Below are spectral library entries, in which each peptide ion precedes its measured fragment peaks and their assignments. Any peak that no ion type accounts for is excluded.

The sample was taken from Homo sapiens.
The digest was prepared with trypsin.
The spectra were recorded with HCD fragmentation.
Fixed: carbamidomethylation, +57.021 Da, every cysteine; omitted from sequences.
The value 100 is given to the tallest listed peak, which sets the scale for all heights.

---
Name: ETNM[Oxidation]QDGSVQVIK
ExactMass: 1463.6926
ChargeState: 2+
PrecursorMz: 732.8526
mass_to_charge: [129.102, 130.086, 147.113, 213.087, 228.134, 242.186, 260.197, 262.086, 276.100, 327.130, 327.202, 359.266, 469.314, 470.297, 474.165, 487.325, 491.193, 586.392, 673.423, 717.255, 730.447, 845.474, 955.515, 956.504, 973.528, 1120.553]
rel_int: [42, 46, 87, 5, 9, 10, 71, 22, 6, 53, 9, 47, 21, 27, 53, 49, 7, 25, 26, 9, 97, 100, 6, 62, 28, 7]
label: ["y1-H2O", "y1-NH3", "y1", "b2-H2O", "int(VQ)", "y2-H2O", "y2", "int(NM[Oxidation])", "int(M[Oxidation]Q)", "b3-H2O", "int(VQV)", "y3", "y4-H2O", "y4-NH3", "b4-H2O", "y4", "int(TNM[Oxidation]Q)", "y5", "y6", "b6-H2O", "y7", "y8", "y9-H2O", "y9-NH3", "y9", "y10"]
How sure: 0.99

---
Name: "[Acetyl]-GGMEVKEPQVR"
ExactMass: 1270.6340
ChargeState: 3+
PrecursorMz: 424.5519
mass_to_charge: [157.061, 158.093, 175.120, 189.070, 226.119, 228.171, 233.096, 241.640, 250.154, 261.091, 274.188, 357.216, 360.160, 378.172, 378.723, 385.220, 402.247, 417.142, 428.258, 482.273, 483.775, 499.300, 516.216, 558.297, 610.331, 628.343, 756.439, 855.512]
rel_int: [60, 3, 22, 3, 7, 6, 6, 4, 24, 20, 8, 3, 6, 3, 5, 5, 12, 5, 4, 6, 3, 100, 5, 5, 8, 23, 12, 5]
label: ["b2", "y1-NH3", "y1", "int(GM)", "int(PQ)", "int(VK)", "int(ME-CO)", "y4-NH3^2", "y4^2", "int(ME)", "y2", "int(EVK)", "int(MEV)", "b7-H2O^2", "y6^2", "y3-NH3", "y3", "b4", "y7^2", "y4-NH3", "y8-H2O^2", "y4", "b5", "y9^2", "y5-H2O", "y5", "y6", "y7"]
How sure: 0.99